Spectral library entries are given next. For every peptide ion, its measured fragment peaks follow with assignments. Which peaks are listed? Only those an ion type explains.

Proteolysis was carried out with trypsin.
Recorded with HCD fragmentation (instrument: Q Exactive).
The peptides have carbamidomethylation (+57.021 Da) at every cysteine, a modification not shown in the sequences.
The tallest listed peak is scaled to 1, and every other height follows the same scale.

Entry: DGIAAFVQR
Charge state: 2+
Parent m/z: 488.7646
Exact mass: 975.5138
Product m/z	rel_int	Annotation
120.0805	0.12	immonium F
173.0553	0.09	b2
175.1186	0.25	y1
258.1444	0.15	a3
286.1405	0.25	b3
290.1489	0.09	int. AAF
303.1761	0.06	y2
402.2464	0.11	y3
549.3135	0.31	y4
620.3505	0.46	y5
691.3875	1.00	y6
Probability: 99%

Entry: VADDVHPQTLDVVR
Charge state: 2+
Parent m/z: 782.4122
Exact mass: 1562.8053
Product m/z	rel_int	Annotation
110.0714	0.27	immonium H
143.1176	0.03	a2
171.1125	0.05	b2
175.1186	0.10	y1
209.1393	0.02	int. VH-CO
235.1187	0.03	int. HP
237.1342	0.08	int. VH
286.1390	0.03	b3
302.1001	0.03	int. ADD
352.1600	0.03	int. DVH
373.2546	0.16	y3
401.1656	0.18	b4
464.2668	0.07	y8 2+
472.2396	0.08	a5
488.2816	0.03	y4
500.2344	0.06	b5
523.7894	0.09	y9-H2O 2+
532.7948	0.12	y9 2+
555.2779	0.03	int. PQTLD
582.3282	0.02	y10 2+
609.2983	0.14	a6
637.2928	0.18	b6
639.8427	0.03	y11 2+
702.4144	0.05	y6
732.8750	0.03	y13 2+
773.4004	0.02	p-H2O 2+
830.4738	0.05	y7
910.5036	0.03	y8-NH3
927.5235	1.00	y8
1064.5829	0.14	y9
1191.5653	0.03	b11
Probability: 99%